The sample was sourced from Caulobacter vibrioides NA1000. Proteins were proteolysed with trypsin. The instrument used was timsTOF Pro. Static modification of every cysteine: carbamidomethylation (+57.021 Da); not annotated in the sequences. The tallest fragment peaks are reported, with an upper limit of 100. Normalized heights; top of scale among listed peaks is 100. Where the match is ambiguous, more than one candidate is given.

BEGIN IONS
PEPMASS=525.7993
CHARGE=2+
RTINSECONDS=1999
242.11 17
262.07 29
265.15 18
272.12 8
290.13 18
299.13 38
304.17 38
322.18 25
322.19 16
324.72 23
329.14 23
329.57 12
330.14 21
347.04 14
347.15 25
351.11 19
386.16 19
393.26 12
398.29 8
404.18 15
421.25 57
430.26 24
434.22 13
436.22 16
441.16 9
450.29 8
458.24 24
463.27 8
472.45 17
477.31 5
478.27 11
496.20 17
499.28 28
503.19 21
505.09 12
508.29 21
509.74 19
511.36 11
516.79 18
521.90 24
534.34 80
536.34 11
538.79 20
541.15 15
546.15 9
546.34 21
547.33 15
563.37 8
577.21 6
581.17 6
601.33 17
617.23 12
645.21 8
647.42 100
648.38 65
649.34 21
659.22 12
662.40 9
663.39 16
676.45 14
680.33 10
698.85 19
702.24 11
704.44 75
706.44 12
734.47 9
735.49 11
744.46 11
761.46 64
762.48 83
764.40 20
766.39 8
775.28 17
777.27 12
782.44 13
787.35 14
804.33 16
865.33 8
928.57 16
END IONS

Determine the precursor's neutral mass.
1049.584 Da = 2 × (m/z − 1.00728).

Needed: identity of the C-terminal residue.
S, serine.

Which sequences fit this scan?
HIAVLLGGPSS
Certainty: near certain

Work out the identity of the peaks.
242.11 = int. GPS, 272.12 = y3-H2O, 290.13 = y3, 299.13 = int. GGPS, 304.17 = b3-H2O, 322.19 = b3, 329.14 = y4-H2O, 347.15 = y4, 386.16 = y5-H2O, 393.26 = a4, 404.18 = y5, 421.25 = b4, 516.79 = precursor-H2O 2+, 534.34 = b5, 647.42 = b6, 676.45 = a7, 704.44 = b7, 761.46 = b8, 782.44 = y9-H2O

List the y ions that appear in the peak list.
y3, y4 and y5.

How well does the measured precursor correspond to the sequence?
Calculated m/z 525.8007 implies an error of -2.8 ppm.

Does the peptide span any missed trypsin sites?
No, none.